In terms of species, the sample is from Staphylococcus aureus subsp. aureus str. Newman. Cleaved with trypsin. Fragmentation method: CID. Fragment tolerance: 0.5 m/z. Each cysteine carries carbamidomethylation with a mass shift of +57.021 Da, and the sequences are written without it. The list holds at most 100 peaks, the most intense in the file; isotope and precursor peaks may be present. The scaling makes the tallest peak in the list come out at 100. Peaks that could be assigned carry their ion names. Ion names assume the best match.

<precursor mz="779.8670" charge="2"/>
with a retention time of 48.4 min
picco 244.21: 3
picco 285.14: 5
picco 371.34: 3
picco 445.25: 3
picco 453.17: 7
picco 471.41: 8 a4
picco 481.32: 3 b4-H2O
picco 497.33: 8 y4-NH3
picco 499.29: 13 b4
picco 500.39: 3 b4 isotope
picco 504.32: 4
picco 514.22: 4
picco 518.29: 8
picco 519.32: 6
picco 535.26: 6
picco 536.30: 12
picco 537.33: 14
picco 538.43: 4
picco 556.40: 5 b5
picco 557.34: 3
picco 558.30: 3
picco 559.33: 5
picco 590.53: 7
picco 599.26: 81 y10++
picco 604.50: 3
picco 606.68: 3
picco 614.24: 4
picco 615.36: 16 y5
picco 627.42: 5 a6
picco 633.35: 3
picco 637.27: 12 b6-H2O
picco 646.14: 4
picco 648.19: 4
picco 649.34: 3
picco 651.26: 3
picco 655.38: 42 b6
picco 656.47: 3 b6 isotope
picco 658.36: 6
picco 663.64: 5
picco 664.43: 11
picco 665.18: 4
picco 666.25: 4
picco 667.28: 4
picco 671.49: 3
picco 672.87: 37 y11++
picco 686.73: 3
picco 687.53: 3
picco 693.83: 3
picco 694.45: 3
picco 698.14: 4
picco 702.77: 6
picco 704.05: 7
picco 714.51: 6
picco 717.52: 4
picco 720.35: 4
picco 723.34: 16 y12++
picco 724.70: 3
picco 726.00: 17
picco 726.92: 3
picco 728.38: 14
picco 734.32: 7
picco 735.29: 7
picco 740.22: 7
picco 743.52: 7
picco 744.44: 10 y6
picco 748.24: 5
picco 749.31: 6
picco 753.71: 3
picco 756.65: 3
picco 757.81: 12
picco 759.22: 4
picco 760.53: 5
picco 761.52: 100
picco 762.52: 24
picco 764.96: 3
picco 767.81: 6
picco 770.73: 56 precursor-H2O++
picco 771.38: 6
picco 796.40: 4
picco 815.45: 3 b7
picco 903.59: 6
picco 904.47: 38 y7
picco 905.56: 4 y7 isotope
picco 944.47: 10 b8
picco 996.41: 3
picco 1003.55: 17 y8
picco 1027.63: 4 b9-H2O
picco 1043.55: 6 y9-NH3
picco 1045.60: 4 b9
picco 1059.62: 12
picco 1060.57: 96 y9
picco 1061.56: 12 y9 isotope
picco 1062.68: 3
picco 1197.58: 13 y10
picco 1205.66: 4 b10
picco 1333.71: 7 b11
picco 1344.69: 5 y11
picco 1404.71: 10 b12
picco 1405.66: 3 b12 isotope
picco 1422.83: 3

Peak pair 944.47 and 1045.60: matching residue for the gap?
Measured gap 101.13 versus residue mass 101.05: a match to threonine (T).

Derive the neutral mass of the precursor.
A neutral mass of 1557.719 Da follows from (m/z − 1.00728) × 2.

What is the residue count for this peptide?
13 residues long.

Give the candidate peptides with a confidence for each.
1) LTFHGVCETCQAK[Label:13C(6)15N(2)] - 99%

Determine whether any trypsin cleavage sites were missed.
Zero.

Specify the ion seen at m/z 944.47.
mz=944.47; ion=b8; description=the first 8 residues (LTFHGVCE), charge 1+

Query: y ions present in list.
y5, y6, y7, y8, y9, y10, y11 and y12.